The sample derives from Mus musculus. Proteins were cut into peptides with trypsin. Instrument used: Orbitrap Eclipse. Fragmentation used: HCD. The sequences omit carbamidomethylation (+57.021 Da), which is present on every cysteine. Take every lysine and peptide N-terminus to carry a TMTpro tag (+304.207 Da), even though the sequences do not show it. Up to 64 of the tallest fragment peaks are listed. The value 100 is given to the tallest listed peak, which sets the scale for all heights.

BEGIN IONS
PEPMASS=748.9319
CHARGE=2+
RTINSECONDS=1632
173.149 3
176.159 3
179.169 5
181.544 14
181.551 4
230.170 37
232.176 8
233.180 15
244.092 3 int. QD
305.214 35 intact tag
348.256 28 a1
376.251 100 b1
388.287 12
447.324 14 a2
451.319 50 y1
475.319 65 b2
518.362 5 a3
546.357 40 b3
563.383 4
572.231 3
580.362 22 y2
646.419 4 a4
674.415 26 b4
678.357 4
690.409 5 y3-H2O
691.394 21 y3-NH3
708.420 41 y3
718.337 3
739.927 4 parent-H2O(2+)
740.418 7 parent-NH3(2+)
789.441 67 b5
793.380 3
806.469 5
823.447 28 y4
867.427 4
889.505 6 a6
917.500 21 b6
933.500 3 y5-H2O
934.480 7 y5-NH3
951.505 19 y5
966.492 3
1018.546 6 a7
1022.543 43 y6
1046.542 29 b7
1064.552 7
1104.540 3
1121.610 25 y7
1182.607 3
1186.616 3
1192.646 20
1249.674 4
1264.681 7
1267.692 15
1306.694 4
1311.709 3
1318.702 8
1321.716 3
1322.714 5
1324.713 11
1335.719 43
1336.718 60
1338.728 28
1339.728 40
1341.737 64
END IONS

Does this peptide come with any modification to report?
None.

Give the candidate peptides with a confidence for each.
1. AVAQDQEK: very high

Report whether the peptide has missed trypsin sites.
Zero missed sites.

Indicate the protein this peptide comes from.
Nesprin-1 (Syne1, Q6ZWR6), residues 5195 to 5202.

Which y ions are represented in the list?
y1, y2, y3, y4, y5, y6 and y7.

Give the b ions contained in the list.
b1, b2, b3, b4, b5, b6 and b7.